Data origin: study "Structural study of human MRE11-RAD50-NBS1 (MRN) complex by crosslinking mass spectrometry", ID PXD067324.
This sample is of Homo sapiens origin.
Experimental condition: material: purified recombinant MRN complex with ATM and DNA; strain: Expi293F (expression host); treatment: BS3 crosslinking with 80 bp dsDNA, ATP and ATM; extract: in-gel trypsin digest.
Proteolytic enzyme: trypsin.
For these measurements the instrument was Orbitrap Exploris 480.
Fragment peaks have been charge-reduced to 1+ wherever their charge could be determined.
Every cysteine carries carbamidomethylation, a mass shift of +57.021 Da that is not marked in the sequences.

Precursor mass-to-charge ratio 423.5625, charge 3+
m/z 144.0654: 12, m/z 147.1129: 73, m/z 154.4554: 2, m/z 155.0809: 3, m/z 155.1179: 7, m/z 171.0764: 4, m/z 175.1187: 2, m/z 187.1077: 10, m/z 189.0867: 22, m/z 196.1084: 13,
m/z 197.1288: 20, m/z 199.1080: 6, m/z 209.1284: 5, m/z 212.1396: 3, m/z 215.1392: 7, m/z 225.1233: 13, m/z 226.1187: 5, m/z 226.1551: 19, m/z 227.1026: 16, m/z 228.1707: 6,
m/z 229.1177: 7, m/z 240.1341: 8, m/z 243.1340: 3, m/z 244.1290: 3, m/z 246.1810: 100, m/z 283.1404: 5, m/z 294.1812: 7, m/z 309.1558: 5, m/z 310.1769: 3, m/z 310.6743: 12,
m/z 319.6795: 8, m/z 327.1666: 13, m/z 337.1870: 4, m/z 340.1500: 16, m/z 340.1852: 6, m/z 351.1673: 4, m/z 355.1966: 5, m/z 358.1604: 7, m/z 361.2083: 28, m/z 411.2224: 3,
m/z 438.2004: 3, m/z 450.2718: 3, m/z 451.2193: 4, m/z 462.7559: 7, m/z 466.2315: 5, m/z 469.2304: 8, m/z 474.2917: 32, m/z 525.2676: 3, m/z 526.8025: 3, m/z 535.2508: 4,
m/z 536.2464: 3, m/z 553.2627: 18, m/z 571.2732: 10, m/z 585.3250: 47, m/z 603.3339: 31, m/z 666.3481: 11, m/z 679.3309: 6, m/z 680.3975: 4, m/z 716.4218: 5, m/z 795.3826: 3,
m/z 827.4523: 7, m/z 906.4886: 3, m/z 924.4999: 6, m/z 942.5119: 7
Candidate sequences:
- DTKPE[Dehydrated]LEIDVK (0.80)
Measured neutral mass: 1267.666 Da
Assigned peaks: y1 147.1129; y2 246.1810; y3 361.2083; y4 474.2917; y5 603.3339; y6 716.4218; y7 827.4523; y8 924.4999; y8^2 462.7559; y9^2 526.8025; b5 553.2627; b6 666.3481; b7 795.3826; y2-18 228.1707; y5-18 585.3250; y8-18 906.4886; b3-18 327.1666; b5-18 535.2508; a2 189.0867; a5 525.2676; internal E[Dehydrated]L-28 197.1288; internal LE-28 215.1392; internal E[Dehydrated]L 225.1233; internal KP 226.1551; internal ID 229.1177; internal LE 243.1340; internal KPE[Dehydrated] 337.1870; internal EID-18 340.1500; internal EID 358.1604; internal KPE[Dehydrated]L 450.2718; internal PE[Dehydrated]LE 451.2193; internal PE[Dehydrated]LEID 679.3309